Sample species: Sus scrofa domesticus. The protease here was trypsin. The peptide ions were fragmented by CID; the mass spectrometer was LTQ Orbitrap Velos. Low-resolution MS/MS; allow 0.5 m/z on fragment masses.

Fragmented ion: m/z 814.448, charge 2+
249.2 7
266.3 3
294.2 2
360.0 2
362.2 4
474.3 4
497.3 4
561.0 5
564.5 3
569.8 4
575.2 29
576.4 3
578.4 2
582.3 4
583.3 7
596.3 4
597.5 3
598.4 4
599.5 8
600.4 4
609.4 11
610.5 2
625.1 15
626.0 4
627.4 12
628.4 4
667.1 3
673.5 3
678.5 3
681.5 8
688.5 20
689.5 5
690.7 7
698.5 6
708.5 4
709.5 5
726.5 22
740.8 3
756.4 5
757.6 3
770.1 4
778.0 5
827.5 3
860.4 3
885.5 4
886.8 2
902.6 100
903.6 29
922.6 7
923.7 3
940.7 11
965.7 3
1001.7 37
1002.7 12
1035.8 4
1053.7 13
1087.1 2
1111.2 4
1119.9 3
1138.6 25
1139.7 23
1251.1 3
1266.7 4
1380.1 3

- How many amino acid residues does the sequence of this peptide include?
  Its length is 14 residues.

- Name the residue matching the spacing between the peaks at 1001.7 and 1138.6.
  gap=136.9; residue=histidine (H); residue mass=137.1

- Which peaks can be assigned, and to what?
  474.3  y4
575.2  y5 +T
688.5  y6 +I
902.6  y8 +TL
1001.7  y9 +V
1138.6  y10 +H
249.2  b2 +TF
362.2  b3 +L
627.4  b5 +QH
726.5  b6 +V
827.5  b7 +T
940.7  b8 +L
1053.7  b9 +I
885.5  y8-NH3
625.1  y11-H2O++
609.4  b5-H2O
708.5  b6-H2O
709.5  b6-NH3
922.6  b8-H2O
1035.8  b9-H2O
599.5  a5
698.5  a6
576.4  y5 isotope
628.4  b5 isotope
689.5  y6 isotope
903.6  y8 isotope
1002.7  y9 isotope

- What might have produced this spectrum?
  {"TFLQHVTLITNQGR": "almost certain"}

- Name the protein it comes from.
  Jacalin-type lectin domain-containing protein (A0A4X1VUI6), residues 202 to 215 (other genes whose proteins hold it: 5).